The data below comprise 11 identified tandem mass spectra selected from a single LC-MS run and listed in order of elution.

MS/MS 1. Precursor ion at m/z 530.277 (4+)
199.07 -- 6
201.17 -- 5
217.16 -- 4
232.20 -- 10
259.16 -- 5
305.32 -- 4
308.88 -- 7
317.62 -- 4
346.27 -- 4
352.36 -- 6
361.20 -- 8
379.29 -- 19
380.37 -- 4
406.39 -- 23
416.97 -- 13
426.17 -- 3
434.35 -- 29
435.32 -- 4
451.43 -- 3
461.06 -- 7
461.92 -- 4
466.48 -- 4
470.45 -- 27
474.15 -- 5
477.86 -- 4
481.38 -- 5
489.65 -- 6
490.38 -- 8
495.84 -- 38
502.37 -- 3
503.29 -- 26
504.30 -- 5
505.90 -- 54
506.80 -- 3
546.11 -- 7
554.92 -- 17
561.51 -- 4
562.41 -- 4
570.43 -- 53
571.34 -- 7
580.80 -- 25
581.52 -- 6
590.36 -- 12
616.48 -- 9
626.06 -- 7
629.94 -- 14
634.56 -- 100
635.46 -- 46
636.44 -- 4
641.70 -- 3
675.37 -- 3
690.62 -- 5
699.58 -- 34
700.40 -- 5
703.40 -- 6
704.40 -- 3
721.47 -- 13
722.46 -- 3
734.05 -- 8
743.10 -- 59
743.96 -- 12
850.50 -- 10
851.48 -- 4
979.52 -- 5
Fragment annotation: 232.20 = y2, 379.29 = y3, 470.45 = y5++, 505.90 = y6++, 570.43 = y7++, 699.58 = y9++, 743.10 = y10++, 495.84 = y10+++, 434.35 = b1, 721.47 = b4, 850.50 = b5, 979.52 = b6, 554.92 = b7++, 590.36 = b8++, 361.20 = y3-H2O, 734.05 = y10-H2O++, 503.29 = b2-H2O, 616.48 = b3-H2O, 406.39 = a1 or y4++, 634.56 = b3 or y8++, 380.37 = y3 13C, 435.32 = b1 13C, 504.30 = b2-H2O 13C, 722.46 = b4 13C, 851.48 = b5 13C
Proposed peptide: [+304.2054]-ESLSEEEAQK[+304.2054]M[+15.9949]GR (very strong, 99%)

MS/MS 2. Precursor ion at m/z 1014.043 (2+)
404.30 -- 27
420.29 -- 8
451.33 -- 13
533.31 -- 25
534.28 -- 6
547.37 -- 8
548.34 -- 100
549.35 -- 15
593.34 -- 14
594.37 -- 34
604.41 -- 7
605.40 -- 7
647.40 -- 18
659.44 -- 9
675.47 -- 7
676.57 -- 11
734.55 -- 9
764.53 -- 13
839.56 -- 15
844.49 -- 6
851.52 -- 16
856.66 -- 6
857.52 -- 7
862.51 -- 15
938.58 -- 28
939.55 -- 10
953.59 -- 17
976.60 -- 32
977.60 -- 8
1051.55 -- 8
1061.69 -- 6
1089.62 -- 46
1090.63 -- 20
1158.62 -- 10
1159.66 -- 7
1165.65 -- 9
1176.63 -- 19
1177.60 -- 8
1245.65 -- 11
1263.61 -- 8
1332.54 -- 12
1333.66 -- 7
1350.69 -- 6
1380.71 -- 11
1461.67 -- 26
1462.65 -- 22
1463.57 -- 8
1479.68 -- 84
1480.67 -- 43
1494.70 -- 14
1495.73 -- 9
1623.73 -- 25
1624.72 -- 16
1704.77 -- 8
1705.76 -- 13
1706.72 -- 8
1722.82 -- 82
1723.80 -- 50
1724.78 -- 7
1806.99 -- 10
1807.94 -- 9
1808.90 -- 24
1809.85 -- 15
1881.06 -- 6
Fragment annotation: 451.33 = y1, 548.34 = y2, 764.53 = y4, 851.52 = y5, 938.58 = y6, 1051.55 = y7, 1165.65 = y8, 1380.71 = y10, 1494.70 = y11, 1623.73 = y12, 404.30 = b1, 533.31 = b2, 647.40 = b3, 734.55 = b4, 862.51 = b5, 976.60 = b6, 1089.62 = b7, 1176.63 = b8, 1263.61 = b9, 1350.69 = b10, 1479.68 = b11, 659.44 = y3-H2O, 844.49 = b5-H2O, 1158.62 = b8-H2O, 1245.65 = b9-H2O, 1461.67 = b11-H2O, 1061.69 = a7, 534.28 = b2 13C, 549.35 = y2 13C, 939.55 = y6 13C, 977.60 = b6 13C, 1090.63 = b7 13C, 1177.60 = b8 13C, 1462.65 = b11-H2O 13C, 1480.67 = b11 13C, 1495.73 = y11 13C, 1624.72 = y12 13C
Proposed peptide: [+304.2054]-VENSQNLSSSEPK[+304.2054] (very strong, 99%)

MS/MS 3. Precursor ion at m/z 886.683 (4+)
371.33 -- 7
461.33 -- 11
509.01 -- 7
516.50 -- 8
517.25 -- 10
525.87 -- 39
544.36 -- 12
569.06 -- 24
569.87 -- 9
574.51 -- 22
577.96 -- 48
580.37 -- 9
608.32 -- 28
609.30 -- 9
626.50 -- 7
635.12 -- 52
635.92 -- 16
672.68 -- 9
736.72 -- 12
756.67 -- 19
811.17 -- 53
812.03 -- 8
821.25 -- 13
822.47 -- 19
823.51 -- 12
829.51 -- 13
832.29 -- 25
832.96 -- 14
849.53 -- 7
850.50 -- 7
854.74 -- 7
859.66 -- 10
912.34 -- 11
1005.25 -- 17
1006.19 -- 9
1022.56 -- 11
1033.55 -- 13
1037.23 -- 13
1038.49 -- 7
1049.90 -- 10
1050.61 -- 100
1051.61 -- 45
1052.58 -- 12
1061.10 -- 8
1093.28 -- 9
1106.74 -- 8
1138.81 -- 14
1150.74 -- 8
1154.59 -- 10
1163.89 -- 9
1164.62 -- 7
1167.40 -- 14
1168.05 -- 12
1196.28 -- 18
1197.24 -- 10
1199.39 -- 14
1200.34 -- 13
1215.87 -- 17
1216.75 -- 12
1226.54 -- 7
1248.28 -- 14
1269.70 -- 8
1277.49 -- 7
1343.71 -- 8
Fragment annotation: 371.33 = y3, 1154.59 = y11, 577.96 = y11++, 635.12 = y12++, 756.67 = y15++, 821.25 = y16++, 1150.74 = y22++, 1199.39 = y23++, 461.33 = b1, 849.53 = b4, 1050.61 = b6, 525.87 = b6++, 574.51 = b7++, 1343.71 = b9, 736.72 = b10++, 829.51 = b12++, 1138.81 = b18++, 1033.55 = b6-NH3, 1226.54 = b8-H2O, 672.68 = b9++ or y19+++, 832.29 = y24+++ or b4-NH3, 1037.23 = y20++ or b16-NH3++, 1051.61 = b6 13C
Proposed peptide: [+304.2054]-RPQYSNPPVQGEVM[+15.9949]EGADNQGAGEQGRPVR (strong, 90%)

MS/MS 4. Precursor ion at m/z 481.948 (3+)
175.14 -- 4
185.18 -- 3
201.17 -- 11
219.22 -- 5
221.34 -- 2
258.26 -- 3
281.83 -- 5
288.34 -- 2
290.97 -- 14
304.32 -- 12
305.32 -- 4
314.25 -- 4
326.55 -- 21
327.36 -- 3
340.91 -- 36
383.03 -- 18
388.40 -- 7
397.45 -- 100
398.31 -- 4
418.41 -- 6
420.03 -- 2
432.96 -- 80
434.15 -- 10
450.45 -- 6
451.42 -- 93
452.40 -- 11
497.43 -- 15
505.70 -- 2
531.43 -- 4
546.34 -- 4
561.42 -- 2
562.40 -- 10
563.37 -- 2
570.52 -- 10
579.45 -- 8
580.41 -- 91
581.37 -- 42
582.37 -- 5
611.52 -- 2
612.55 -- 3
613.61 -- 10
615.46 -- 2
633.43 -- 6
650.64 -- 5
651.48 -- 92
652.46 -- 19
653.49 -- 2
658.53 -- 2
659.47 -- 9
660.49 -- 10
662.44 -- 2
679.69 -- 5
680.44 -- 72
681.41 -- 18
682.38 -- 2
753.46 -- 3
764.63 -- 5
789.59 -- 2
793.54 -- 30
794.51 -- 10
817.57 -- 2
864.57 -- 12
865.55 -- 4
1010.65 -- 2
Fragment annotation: 451.42 = y1, 580.41 = y2, 290.97 = y2++, 651.48 = y3, 326.55 = y3++, 764.63 = y4, 383.03 = y4++, 1010.65 = y6, 680.44 = b3, 340.91 = b3++, 793.54 = b4, 397.45 = b4++, 864.57 = b5, 432.96 = b5++, 562.40 = y2-H2O, 633.43 = y3-H2O, 662.44 = b3-H2O, 388.40 = b4-H2O++, 452.40 = y1 13C, 681.41 = b3 13C, 794.51 = b4 13C, 865.55 = b5 13C
Proposed peptide: [+304.2054]-EM[+15.9949]VLAEK[+304.2054] (very strong, 99%)

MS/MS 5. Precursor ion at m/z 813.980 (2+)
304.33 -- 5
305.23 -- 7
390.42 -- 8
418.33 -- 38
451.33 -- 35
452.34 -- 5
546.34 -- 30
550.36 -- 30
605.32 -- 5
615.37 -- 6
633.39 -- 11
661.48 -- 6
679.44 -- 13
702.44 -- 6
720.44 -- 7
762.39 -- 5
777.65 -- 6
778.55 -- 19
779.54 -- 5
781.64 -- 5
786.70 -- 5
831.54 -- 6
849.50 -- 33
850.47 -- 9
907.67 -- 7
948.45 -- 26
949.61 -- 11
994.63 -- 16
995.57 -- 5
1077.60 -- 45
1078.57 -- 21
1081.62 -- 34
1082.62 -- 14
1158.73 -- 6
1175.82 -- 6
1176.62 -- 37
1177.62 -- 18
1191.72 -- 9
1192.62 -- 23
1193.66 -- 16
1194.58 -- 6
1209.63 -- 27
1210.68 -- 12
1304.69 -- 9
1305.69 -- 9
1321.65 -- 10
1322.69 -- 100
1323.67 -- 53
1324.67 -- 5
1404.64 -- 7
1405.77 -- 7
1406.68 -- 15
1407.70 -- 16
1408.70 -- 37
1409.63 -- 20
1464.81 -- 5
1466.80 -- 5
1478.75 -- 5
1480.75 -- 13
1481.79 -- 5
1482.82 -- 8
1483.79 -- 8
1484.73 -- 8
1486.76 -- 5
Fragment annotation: 451.33 = y1, 550.36 = y2, 679.44 = y3, 778.55 = y4, 907.67 = y5, 994.63 = y6, 1081.62 = y7, 1209.63 = y8, 418.33 = b1, 546.34 = b2, 633.39 = b3, 720.44 = b4, 849.50 = b5, 948.45 = b6, 1077.60 = b7, 1176.62 = b8, 661.48 = y3-H2O, 1191.72 = y8-H2O, 1192.62 = y8-NH3, 615.37 = b3-H2O, 702.44 = b4-H2O, 831.54 = b5-H2O, 1158.73 = b8-H2O, 390.42 = a1, 452.34 = y1 13C, 779.54 = y4 13C, 850.47 = b5 13C, 949.61 = b6 13C, 995.57 = y6 13C, 1078.57 = b7 13C, 1082.62 = y7 13C, 1177.62 = b8 13C, 1193.66 = y8-NH3 13C, 1210.68 = y8 13C
Proposed peptide: [+304.2054]-LQSSEVEVK[+304.2054] (very strong, 99%)

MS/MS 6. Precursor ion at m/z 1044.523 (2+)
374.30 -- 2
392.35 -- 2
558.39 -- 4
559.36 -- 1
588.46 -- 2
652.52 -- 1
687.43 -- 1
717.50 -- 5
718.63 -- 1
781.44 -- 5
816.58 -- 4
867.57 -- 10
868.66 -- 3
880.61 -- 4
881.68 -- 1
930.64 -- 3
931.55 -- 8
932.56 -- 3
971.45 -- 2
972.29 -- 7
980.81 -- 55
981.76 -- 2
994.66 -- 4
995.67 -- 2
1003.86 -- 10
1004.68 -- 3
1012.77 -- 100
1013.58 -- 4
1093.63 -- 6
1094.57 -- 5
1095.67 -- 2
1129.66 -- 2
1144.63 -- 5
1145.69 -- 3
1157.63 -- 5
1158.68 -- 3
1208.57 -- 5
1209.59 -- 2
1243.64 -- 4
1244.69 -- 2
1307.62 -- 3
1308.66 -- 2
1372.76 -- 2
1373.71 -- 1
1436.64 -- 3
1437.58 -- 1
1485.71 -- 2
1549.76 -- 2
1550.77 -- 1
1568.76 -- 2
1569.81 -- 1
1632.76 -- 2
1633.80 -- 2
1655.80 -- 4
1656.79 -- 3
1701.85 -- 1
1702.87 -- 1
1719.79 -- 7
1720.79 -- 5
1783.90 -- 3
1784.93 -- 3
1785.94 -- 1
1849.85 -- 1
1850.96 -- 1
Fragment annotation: 558.39 = y5, 687.43 = y6, 931.55 = y8, 1208.57 = y10, 1307.62 = y11, 1436.64 = y12, 781.44 = b4, 880.61 = b5, 994.66 = b6, 1157.63 = b7, 1701.85 = b12, 816.58 = y7-H2O, 559.36 = y5 13C, 881.68 = b5 13C, 932.56 = y8 13C, 995.67 = b6 13C, 1158.68 = b7 13C, 1209.59 = y10 13C, 1308.66 = y11 13C, 1437.58 = y12 13C, 1702.87 = b12 13C
Proposed peptide: [+304.2054]-SM[+15.9949]LEVNYPM[+15.9949]ENGIVR (strong, 90%)

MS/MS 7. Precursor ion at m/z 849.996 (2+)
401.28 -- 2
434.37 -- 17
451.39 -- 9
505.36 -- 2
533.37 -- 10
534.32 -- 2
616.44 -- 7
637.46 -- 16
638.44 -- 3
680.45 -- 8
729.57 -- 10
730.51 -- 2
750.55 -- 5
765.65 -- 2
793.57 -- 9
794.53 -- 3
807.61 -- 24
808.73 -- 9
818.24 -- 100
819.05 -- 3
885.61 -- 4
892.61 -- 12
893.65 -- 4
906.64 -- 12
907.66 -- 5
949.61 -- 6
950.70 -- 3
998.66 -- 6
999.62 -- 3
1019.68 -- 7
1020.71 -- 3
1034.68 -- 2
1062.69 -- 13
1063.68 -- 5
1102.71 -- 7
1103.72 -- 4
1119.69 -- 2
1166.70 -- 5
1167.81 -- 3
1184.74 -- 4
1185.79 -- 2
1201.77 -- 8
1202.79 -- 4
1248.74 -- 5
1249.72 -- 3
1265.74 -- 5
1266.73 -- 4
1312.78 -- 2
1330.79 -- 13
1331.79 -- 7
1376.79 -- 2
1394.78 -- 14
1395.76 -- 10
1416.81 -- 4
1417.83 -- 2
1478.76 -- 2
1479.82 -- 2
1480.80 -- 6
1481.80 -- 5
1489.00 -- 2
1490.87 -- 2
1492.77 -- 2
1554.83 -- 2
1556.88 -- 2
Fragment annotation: 451.39 = y1, 637.46 = y3, 750.55 = y4, 807.61 = y5, 906.64 = y6, 1019.68 = y7, 1166.70 = y8, 1265.74 = y9, 434.37 = b1, 533.37 = b2, 680.45 = b3, 793.57 = b4, 892.61 = b5, 949.61 = b6, 1062.69 = b7, 1119.69 = b8, 1248.74 = b9, 1102.71 = b8-NH3, 505.36 = a2, 765.65 = a4, 534.32 = b2 13C, 638.44 = y3 13C, 794.53 = b4 13C, 808.73 = y5 13C, 893.65 = b5 13C, 907.66 = y6 13C, 950.70 = b6 13C, 1020.71 = y7 13C, 1063.68 = b7 13C, 1103.72 = b8-NH3 13C, 1167.81 = y8 13C, 1249.72 = b9 13C, 1266.73 = y9 13C
Proposed peptide: [+304.2054]-EVM[+15.9949]IVGIGEK[+304.2054] (very strong, 99%)

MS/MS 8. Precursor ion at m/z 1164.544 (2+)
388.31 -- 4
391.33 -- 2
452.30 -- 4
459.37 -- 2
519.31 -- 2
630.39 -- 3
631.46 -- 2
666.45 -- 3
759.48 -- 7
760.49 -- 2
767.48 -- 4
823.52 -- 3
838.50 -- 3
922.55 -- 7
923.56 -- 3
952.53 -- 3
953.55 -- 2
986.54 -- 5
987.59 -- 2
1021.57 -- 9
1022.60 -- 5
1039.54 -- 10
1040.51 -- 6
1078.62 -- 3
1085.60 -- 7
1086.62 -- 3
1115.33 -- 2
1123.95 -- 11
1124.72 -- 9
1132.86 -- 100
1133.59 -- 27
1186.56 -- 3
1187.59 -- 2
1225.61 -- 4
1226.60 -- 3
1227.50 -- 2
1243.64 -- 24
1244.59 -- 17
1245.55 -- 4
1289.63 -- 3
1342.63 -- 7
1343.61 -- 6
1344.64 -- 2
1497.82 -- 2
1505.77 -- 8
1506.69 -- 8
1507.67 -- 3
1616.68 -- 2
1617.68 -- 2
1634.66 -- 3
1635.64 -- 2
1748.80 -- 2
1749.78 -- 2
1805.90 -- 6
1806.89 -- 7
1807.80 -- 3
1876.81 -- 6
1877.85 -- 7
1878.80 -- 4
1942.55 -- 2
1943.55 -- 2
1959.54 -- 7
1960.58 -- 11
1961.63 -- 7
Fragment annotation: 391.33 = y3, 519.31 = y4, 767.48 = y6, 838.50 = y7, 952.53 = y8, 1039.54 = y9, 1186.56 = y10, 1243.64 = y11, 1342.63 = y12, 1505.77 = y13, 1748.80 = y15, 1805.90 = y16, 1876.81 = y17, 452.30 = b1, 823.52 = b5, 986.54 = b6, 1085.60 = b7, 1289.63 = b9, 1021.57 = y9-H2O, 1225.61 = y11-H2O, 953.55 = y8 13C, 987.59 = b6 13C, 1040.51 = y9 13C, 1086.62 = b7 13C, 1187.59 = y10 13C, 1244.59 = y11 13C, 1343.61 = y12 13C, 1506.69 = y13 13C, 1749.78 = y15 13C, 1806.89 = y16 13C, 1877.85 = y17 13C
Proposed peptide: [+304.2054]-M[+15.9949]AGNEYVGFSNATFQSER (very strong, 99%)

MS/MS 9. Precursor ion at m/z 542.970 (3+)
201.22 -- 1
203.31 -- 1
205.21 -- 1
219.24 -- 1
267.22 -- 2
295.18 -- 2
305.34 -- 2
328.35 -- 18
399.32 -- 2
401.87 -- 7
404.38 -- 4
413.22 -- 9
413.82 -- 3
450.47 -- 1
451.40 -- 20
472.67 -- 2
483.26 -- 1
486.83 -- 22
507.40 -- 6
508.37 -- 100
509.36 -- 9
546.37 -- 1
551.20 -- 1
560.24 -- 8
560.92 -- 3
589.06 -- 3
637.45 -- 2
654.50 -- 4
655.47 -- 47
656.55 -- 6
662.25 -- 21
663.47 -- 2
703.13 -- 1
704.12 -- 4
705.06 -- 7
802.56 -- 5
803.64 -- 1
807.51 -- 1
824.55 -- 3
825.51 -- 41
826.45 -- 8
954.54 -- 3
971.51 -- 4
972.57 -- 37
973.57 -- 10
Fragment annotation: 451.40 = y1, 508.37 = y2, 655.47 = y3, 328.35 = y3++, 802.56 = y4, 401.87 = y4++, 404.38 = b1, 662.25 = b3, 825.51 = b4, 413.22 = b4++, 972.57 = b5, 486.83 = b5++, 560.24 = b6++, 589.06 = b7++, 954.54 = b5-H2O, 509.36 = y2 13C, 656.55 = y3 13C, 803.64 = y4 13C, 826.45 = b4 13C, 973.57 = b5 13C
Proposed peptide: [+304.2054]-VEEYFFGK[+304.2054] (very strong, 99%)

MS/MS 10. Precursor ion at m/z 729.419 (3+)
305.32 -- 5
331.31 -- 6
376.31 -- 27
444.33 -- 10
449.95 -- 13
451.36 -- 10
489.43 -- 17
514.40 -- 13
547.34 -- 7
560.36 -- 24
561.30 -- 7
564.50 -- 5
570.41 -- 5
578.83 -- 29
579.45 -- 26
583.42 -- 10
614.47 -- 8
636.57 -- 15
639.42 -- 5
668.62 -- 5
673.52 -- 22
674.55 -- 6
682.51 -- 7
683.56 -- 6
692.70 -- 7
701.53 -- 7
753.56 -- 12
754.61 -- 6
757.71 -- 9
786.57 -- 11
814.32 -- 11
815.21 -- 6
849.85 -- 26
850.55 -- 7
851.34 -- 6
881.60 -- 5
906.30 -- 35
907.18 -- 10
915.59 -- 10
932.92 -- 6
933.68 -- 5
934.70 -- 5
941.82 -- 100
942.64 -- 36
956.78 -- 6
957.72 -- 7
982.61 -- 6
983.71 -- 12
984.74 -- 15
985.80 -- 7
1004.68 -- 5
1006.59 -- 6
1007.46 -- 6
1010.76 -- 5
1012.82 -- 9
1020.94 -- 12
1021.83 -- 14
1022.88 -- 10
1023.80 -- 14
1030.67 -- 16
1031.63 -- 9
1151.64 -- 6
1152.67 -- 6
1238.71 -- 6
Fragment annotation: 331.31 = y3, 444.33 = y4, 449.95 = y8++, 514.40 = y9++, 578.83 = y10++, 636.57 = y11++, 757.71 = y13++, 814.32 = y14++, 849.85 = y15++, 906.30 = y16++, 376.31 = b1, 489.43 = b2, 560.36 = b3, 673.52 = b4, 786.57 = b5, 915.59 = b6, 1030.67 = b7, 1006.59 = b16++, 583.42 = y5-NH3, 682.51 = y6-NH3, 753.56 = y7-NH3, 881.60 = y8-NH3, 561.30 = b3 13C, 674.55 = b4 13C, 754.61 = y7-NH3 13C, 1031.63 = b7 13C
Proposed peptide: [+304.2054]-ALALLEDEEQAVRLGVR (very strong, 99%)

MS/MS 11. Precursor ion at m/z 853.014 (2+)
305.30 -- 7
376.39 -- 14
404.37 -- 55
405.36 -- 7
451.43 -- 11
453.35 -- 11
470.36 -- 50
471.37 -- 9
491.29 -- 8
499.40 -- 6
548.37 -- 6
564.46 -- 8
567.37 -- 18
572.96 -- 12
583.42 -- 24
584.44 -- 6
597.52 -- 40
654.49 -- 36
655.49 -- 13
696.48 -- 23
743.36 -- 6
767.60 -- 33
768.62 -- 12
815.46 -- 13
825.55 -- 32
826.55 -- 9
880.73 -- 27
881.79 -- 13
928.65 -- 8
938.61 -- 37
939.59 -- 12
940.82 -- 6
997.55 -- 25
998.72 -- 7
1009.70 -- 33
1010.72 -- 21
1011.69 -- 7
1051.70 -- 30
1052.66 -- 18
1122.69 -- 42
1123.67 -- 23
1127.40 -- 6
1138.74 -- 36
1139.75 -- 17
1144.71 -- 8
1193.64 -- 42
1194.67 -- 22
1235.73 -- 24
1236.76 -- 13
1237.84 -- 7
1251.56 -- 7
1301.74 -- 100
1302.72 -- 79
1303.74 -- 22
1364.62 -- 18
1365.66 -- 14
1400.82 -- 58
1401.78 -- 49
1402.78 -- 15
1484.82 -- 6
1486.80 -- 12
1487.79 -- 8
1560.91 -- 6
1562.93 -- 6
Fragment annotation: 470.36 = y4, 583.42 = y5, 654.49 = y6, 767.60 = y7, 880.73 = y8, 1009.70 = y9, 1138.74 = y10, 1301.74 = y11, 404.37 = b1, 567.37 = b2, 696.48 = b3, 825.55 = b4, 938.61 = b5, 1051.70 = b6, 1122.69 = b7, 1235.73 = b8, 453.35 = y4-NH3, 376.39 = a1, 405.36 = b1 13C, 471.37 = y4 13C, 584.44 = y5 13C, 655.49 = y6 13C, 768.62 = y7 13C, 826.55 = b4 13C, 881.79 = y8 13C, 939.59 = b5 13C, 1010.72 = y9 13C, 1052.66 = b6 13C, 1123.67 = b7 13C, 1139.75 = y10 13C, 1236.76 = b8 13C, 1302.72 = y11 13C
Proposed peptide: [+304.2054]-VYEELLAIPVVR (very strong, 99%)

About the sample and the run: Biological source: Rattus rattus. Rat INS-1E insulinoma cells were treated with palmitate or thapsigargin over a time course (0, 4, 16, 24 h) in biological duplicate, each set labelled with iTRAQ 8-plex. The study maps the beta-cell proteome response to lipotoxicity and ER stress. Proteolytic enzyme: trypsin. The instrument was LTQ Orbitrap Velos, and the fragmentation method was CID. Low-resolution MS/MS; allow 0.5 m/z on fragment masses.